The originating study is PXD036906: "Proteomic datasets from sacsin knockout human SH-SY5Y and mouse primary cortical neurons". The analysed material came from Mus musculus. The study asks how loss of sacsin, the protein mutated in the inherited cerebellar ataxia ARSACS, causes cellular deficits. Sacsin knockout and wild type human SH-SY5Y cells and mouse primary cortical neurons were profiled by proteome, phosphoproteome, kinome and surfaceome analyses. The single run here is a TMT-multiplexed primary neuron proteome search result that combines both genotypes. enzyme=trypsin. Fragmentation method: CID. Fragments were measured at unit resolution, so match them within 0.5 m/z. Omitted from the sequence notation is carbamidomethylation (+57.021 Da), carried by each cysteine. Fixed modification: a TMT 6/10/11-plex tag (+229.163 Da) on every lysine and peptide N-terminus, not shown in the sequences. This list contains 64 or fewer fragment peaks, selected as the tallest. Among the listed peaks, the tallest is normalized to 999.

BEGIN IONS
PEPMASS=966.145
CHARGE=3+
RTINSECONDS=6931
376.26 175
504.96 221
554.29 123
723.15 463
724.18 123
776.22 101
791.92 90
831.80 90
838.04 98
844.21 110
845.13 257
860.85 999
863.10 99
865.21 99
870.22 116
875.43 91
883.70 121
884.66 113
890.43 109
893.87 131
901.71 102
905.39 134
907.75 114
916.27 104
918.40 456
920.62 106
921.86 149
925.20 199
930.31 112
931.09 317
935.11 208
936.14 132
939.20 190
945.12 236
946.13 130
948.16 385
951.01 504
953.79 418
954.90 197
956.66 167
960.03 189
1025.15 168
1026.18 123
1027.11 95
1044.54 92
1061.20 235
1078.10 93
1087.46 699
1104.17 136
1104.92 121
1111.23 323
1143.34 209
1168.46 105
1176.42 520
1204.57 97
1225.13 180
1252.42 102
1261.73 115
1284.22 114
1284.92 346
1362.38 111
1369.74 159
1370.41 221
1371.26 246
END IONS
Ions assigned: no assignments
Likeliest peptide: not identified
Observed mass: 2895.413 Da